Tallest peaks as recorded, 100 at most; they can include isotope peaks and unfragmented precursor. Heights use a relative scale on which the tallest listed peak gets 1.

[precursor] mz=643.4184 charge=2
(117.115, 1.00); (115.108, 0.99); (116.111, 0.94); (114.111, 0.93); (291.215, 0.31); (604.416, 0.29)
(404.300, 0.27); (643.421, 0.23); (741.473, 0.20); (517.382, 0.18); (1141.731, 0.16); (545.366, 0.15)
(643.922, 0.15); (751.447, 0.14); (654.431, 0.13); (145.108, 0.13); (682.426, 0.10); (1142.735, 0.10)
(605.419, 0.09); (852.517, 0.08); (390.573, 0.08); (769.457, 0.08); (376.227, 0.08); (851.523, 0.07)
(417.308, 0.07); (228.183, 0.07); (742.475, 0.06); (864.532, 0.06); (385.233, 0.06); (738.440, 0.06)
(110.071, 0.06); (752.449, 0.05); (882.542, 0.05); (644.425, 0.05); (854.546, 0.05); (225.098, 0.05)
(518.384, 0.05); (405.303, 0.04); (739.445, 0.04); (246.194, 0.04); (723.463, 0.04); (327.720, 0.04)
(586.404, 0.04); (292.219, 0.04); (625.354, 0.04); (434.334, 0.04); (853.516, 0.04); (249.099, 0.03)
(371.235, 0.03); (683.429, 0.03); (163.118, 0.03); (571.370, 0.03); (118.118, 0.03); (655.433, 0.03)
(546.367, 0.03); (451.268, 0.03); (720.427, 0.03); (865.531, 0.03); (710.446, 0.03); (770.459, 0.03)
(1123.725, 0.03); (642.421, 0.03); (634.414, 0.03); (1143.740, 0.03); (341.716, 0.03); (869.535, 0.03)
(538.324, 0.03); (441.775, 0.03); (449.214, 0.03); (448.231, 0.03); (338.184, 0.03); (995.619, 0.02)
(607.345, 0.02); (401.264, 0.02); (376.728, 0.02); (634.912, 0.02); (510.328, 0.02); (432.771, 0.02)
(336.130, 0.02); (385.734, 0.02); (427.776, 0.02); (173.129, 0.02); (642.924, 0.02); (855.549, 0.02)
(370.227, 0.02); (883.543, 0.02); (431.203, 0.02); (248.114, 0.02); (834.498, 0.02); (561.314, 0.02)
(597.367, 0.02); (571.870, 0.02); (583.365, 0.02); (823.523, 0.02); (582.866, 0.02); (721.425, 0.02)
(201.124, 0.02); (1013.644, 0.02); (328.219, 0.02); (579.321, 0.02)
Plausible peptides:
#1 [iTRAQ4plex]-K[iTRAQ4plex]QHSLLK[iTRAQ4plex] [99%]
Modified residues: an iTRAQ 4-plex tag on the N-terminus, an iTRAQ 4-plex tag on K1 and an iTRAQ 4-plex tag on K7 | Molecular formula: C50[13C]9H104N15[15N]3O13 | Error: -1.6 ppm | Bond coverage: 6 of 6 | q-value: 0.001
Identified fragments: reporter ion 117.115, reporter ion 115.108, reporter ion 116.111, reporter ion 114.111, y1 291.215, y4 604.416, y2 404.300, parent++ 643.421, y5 741.473, y3 517.382, b2 545.366, parent++ 13C 643.922, b4-H2O 751.447, a3 654.431, tag ion 145.108, b3 682.426, y4 13C 605.419, b4 769.457, b4-H2O++ 376.227, y6-H2O 851.523, b1 417.308, y5 13C 742.475, b5-H2O 864.532, b4++ 385.233, imm(H) 110.071, b4-H2O 13C 752.449, b5 882.542, parent++ 13C2 644.425, a5 854.546, internal HS 225.098, y3 13C 518.384, y2 13C 405.303, y5-H2O 723.463, y4-H2O 586.404, y1 13C 292.219, b3 13C 683.429, reporter ion 13C 118.118, a3 13C 655.433, b2 13C 546.367, internal HSLL 451.268, b5-H2O 13C 865.531, b4 13C 770.459, parent-H2O++ 634.414, y6 869.535, b5++ 441.775, internal HSL 338.184, b6 995.619, b4-H2O++ 13C 376.728, parent-H2O++ 13C 634.912, b5-H2O++ 432.771, b4++ 13C 385.734, internal SL-CO 173.129, a5 13C 855.549, b5 13C 883.543, internal SL 201.124

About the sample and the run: The biological material was derived from Homo sapiens. The peptides come from proteins digested with trypsin. Data acquired on LTQ Orbitrap Velos.